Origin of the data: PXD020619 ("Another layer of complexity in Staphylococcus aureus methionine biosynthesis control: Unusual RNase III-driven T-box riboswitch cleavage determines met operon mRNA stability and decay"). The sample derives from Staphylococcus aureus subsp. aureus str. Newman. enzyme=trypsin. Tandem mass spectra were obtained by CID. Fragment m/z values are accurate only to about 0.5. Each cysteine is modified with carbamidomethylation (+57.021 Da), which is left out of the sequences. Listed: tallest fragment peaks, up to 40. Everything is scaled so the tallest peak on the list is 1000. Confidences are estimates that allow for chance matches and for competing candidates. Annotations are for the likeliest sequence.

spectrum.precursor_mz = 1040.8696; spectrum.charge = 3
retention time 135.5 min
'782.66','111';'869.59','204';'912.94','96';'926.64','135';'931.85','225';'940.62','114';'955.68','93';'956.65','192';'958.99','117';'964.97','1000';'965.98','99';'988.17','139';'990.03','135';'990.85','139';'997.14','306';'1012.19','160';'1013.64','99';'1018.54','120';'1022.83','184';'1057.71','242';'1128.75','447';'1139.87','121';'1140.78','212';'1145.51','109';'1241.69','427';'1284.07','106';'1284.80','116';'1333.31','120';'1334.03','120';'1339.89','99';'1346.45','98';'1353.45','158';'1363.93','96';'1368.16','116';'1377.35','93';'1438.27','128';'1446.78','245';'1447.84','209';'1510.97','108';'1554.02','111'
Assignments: 782.66 y(8) | 869.59 y(9) | 956.65 y(10) | 1057.71 y(11) | 1128.75 y(12) | 1241.69 y(13) | 1510.97 y(16) | 964.97 y(20)(2+) | 1339.89 b(13) | 1554.02 b(15) | 940.62 b(19)(2+) | 997.14 b(20)(2+) | 1377.35 b(28)(2+) | 931.85 b(19)-H2O(2+)
Matches:
1. AAEK[+8.0142]AGIEGLDEFLTGPTAIATSSEDAVAAAK[+8.0142]	90%
Modifications: a heavy SILAC label on K4 and a heavy SILAC label on K32; Formula: C122[13C]12H218N30[15N]4O50; Theoretical neutral mass: 3119.5845 Da; Mass error: +0.8 ppm; Explained intensity: 51%; Source protein: Large ribosomal subunit protein uL10 (rplJ, A6QEJ1); Taxon: Staphylococcus aureus; Precursor neutral mass: 3119.587 Da; Residues the ladder does not order: A1-E12, L14-T15, P17-A19, E25-V28, A29-K32